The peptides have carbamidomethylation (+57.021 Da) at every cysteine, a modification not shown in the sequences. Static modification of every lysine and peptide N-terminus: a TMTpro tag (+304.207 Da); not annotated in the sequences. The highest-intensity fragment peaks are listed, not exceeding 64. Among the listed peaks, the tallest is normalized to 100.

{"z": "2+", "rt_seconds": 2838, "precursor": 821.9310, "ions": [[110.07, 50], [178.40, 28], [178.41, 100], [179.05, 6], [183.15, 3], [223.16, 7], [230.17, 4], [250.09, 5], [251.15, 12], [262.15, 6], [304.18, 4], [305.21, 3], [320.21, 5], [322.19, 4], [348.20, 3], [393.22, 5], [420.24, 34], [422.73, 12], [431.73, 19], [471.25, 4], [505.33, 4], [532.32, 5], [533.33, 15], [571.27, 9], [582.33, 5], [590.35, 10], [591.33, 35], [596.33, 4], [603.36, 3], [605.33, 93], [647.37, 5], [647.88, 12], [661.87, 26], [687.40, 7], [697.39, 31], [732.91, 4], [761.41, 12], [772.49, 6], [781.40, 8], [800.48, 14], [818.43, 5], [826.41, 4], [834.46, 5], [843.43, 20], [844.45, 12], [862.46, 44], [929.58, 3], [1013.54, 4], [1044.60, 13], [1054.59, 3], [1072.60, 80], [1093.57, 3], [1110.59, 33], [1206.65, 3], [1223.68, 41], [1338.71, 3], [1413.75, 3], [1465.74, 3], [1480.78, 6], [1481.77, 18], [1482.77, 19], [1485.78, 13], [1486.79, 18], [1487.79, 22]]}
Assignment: DGLGNTPLHLAAC
P(correct): 98%
PTMs: only the fixed ones
Chemical formula: C64[13C]7H116N18[15N]2O22S
Mass error: +0.3 ppm
Explained intensity: 50%
Bonds covered: 10 of 12
Source protein: Ankyrin repeat domain-containing protein 54 (ANKRD54, Q6NXT1)
Residues the ladder does not order: G2-L3, P7-L8
Peak annotations: {"179.05": "y1 +C", "250.09": "y2 +A", "571.27": "y5 +HLA", "781.40": "y7 +PL", "420.24": "b1 +D", "590.35": "b3 +GL", "647.37": "b4 +G", "761.41": "b5 +N", "862.46": "b6 +T", "1072.60": "b8 +PL", "605.33": "b9^2+ +H", "661.87": "b10^2+ +L", "697.39": "b11^2+ +A", "732.91": "b12^2+ +A", "844.45": "b6-H2O", "1054.59": "b8-H2O", "596.33": "b9-H2O^2+", "834.46": "a6", "1044.60": "a8", "223.16": "int. LH-CO", "251.15": "int. LH", "322.19": "int. HLA", "348.20": "int. PLH", "393.22": "int. HLAA", "532.32": "int. PLHLA", "603.36": "int. PLHLAA", "110.07": "imm. H", "305.21": "whole tag"}

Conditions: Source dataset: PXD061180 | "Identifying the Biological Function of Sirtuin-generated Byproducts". The biological source of the sample is Homo sapiens. Conditions of this sample: strain: HCT116; material: cell lysate; extract: soluble fraction after 48-58 °C heat gradient; multiplexed treatments: water control, O-acetyl-ADP-ribose, ADP-ribose, nicotinamide, NAD, AMP (1 mM each). Proteins were digested with trypsin. Instrument: Orbitrap Fusion Lumos (fragmentation by HCD).